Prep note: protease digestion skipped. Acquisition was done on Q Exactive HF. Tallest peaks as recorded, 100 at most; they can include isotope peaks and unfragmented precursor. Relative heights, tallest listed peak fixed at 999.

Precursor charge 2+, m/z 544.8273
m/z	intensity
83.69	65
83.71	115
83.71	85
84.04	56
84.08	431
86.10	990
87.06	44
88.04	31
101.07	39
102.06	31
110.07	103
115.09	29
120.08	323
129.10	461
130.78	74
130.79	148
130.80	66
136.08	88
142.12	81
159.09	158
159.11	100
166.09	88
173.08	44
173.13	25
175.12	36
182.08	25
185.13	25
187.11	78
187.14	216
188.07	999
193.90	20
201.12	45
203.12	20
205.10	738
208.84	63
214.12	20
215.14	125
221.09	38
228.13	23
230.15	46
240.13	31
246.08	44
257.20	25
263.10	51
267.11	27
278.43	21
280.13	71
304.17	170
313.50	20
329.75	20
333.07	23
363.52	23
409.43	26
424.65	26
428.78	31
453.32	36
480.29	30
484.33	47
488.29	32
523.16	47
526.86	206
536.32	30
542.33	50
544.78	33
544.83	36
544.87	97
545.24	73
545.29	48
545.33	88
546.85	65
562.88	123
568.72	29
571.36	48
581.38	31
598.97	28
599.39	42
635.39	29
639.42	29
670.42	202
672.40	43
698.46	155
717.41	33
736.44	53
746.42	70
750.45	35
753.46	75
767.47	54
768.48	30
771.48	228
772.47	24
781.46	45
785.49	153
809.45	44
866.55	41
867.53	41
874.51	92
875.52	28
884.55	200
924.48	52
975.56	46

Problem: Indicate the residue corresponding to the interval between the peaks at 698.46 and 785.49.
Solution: The residue mass of serine (S) is 87.03, which matches the gap of 87.03.

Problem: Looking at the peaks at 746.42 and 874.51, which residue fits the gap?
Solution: Spacing 128.09 -> lysine (K), residue mass 128.09.

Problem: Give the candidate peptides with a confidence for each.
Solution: {"ITKKQVSVW": 0.99}

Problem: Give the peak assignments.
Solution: 84.04 -> imm(Q-NH3), 84.08 -> imm(K-NH3), 86.10 -> imm(L/I), 101.07 -> imm(Q), 159.09 -> imm(W), 187.14 -> a2, 205.10 -> y1, 215.14 -> b2, 304.17 -> y2, 453.32 -> b4-H2O, 484.33 -> int. KKQV, 488.29 -> y8^2, 544.83 -> precursor^2, 581.38 -> b5-H2O, 599.39 -> b5, 698.46 -> b6, 746.42 -> y6, 767.47 -> b7-H2O, 768.48 -> b7-H2O isotope, 785.49 -> b7, 866.55 -> b8-H2O, 867.53 -> b8-NH3, 874.51 -> y7, 875.52 -> y7 isotope, 884.55 -> b8, 975.56 -> y8

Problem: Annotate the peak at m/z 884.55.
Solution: You are looking at b8 at m/z 884.55, which corresponds to the first 8 residues (ITKKQVSV), charge 1+.

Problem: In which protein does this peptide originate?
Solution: 5-aminolevulinate synthase, non-specific, mitochondrial (ALAS1, P13196), residues 240 to 248.

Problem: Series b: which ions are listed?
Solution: b2, b5, b6, b7 and b8.